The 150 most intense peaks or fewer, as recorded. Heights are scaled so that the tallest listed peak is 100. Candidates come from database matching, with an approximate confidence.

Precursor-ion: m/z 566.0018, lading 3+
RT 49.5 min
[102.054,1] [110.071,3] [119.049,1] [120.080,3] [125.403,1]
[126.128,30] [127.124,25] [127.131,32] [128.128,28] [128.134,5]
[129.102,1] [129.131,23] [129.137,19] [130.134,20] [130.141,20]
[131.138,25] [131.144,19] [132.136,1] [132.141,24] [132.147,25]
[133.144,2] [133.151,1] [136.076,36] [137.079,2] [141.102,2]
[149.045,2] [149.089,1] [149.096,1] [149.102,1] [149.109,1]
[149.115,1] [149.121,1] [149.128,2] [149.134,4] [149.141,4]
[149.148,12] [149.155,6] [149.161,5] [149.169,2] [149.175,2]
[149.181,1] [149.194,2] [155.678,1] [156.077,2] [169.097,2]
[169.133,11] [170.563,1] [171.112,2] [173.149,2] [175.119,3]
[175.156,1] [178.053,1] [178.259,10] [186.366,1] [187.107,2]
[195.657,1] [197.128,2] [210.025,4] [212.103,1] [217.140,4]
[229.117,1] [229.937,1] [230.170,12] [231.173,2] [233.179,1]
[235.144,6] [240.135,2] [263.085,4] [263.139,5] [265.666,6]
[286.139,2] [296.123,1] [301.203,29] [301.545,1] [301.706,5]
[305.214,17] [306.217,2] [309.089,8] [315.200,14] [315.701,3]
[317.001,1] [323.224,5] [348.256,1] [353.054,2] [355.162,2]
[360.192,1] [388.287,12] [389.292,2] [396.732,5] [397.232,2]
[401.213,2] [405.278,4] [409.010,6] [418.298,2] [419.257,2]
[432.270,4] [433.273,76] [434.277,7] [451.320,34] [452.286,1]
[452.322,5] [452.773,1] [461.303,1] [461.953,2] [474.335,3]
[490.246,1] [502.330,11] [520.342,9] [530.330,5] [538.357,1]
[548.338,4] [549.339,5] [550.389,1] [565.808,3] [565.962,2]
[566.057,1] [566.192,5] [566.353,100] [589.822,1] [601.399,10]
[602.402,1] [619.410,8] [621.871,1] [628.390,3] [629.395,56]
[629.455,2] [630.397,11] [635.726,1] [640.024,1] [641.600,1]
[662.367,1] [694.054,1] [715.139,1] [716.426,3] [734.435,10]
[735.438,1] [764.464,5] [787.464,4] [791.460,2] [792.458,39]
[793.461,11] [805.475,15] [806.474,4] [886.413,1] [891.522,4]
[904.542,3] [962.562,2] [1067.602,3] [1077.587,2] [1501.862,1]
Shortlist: {"(tmtpro)-QPVYVADVS(-h2o)K(tmtpro)": "probable, 90%"}
Mods: a TMTpro tag on the N-terminus, dehydration on S9 and a TMTpro tag on K10; Chemical formula: C66[13C]14H128N14[15N]4O21; Precursor error: -1.0 ppm; Cleavages seen: 9 of 9
Fragment annotation: 126.128: tag reporter; 127.124: tag reporter; 127.131: tag reporter; 128.128: tag reporter; 128.134: tag reporter; 129.131: tag reporter; 129.137: tag reporter; 130.134: tag reporter; 130.141: tag reporter; 131.138: tag reporter; 131.144: tag reporter; 132.136: tag reporter; 132.141: tag reporter; 132.147: tag reporter; 133.144: tag reporter; 133.151: tag reporter; 136.076: immonium Y; 137.079: immonium Y isotope; 141.102: internal VS(-h2o)-CO; 169.097: internal VS(-h2o); 169.133: internal PV-CO; 171.112: internal VA; 197.128: internal PV; 235.144: internal VY-CO; 263.139: internal VY; 286.139: internal VAD; 301.203: y3-H2O++; 301.706: y3-H2O++ isotope; 305.214: cleaved tag; 306.217: cleaved tag isotope; 355.162: internal ADVS(-h2o); 360.192: internal PVY; 405.278: a1; 433.273: b1; 434.277: b1 isotope; 451.320: y1; 452.322: y1 isotope; 452.773: y6++; 502.330: a2; 520.342: y2; 530.330: b2; 601.399: a3; 602.402: a3 isotope; 619.410: y3; 629.395: b3; 630.397: b3 isotope; 716.426: y4-H2O; 734.435: y4; 735.438: y4 isotope; 764.464: a4; 787.464: y5-H2O; 792.458: b4; 793.461: b4 isotope; 805.475: y5; 806.474: y5 isotope; 891.522: b5; 904.542: y6; 962.562: b6; 1067.602: y7; 1077.587: b7

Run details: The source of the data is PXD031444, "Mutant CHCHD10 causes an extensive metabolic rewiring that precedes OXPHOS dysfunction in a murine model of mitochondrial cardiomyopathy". In terms of species, the sample is from Mus musculus. Experimental condition: material: heart. Peptides were generated by digestion with trypsin. Spectra from Orbitrap Fusion Lumos, fragmentation method HCD.